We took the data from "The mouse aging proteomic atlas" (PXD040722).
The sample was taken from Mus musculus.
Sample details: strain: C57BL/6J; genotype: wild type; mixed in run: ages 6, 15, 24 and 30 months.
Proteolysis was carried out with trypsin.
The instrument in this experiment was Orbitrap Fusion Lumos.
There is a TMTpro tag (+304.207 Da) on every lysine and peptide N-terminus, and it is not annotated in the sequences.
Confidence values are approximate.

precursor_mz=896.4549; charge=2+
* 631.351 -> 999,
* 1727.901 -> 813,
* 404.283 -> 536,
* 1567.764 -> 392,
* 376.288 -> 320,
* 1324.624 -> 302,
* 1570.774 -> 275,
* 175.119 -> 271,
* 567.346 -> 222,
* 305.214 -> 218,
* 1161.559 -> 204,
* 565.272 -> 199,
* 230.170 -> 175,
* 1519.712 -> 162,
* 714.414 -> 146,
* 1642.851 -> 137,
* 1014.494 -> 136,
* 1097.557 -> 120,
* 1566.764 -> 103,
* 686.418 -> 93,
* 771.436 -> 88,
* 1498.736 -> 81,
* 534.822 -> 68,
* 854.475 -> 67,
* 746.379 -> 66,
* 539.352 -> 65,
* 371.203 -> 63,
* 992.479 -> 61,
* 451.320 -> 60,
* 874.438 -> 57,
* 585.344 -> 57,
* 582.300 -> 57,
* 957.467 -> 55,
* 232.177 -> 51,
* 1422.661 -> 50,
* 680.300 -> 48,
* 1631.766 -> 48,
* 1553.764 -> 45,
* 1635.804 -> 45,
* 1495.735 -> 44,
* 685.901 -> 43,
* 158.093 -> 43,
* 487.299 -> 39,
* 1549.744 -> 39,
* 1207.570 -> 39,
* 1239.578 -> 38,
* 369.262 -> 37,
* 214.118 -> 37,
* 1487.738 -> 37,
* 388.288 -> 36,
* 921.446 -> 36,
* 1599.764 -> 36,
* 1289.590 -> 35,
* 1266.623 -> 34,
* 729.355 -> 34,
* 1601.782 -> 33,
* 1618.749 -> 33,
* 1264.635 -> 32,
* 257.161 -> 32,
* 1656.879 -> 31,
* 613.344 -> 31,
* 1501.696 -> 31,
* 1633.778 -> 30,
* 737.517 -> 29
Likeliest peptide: VYFGM(ox)QDGSVNVR - 99%
PTMs: oxidation on M5
Monoisotopic mass: 1790.8946 Da
Precursor error: +0.4 ppm
Bonds covered: 9 of 12
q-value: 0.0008
From protein: Ribose-5-phosphate isomerase (Rpia, P47968)
Peaks accounted for: 158.093 y1-NH3 | 175.119 y1 | 214.118 int VN | 257.161 y2-NH3 | 305.214 tag ion | 371.203 y3-NH3 | 376.288 a1 | 404.283 b1 | 487.299 y4 | 539.352 a2 | 567.346 b2 | 613.344 y6-H2O | 631.351 y6 | 686.418 a3 | 714.414 b3 | 729.355 y7-NH3 | 746.379 y7 | 771.436 b4 | 854.475 b5-CH4SO | 874.438 y8 | 1014.494 y10-CH4SO | 1097.557 b7-CH4SO | 1161.559 b7 | 1324.624 y12-CH4SO | 1501.696 b11-NH3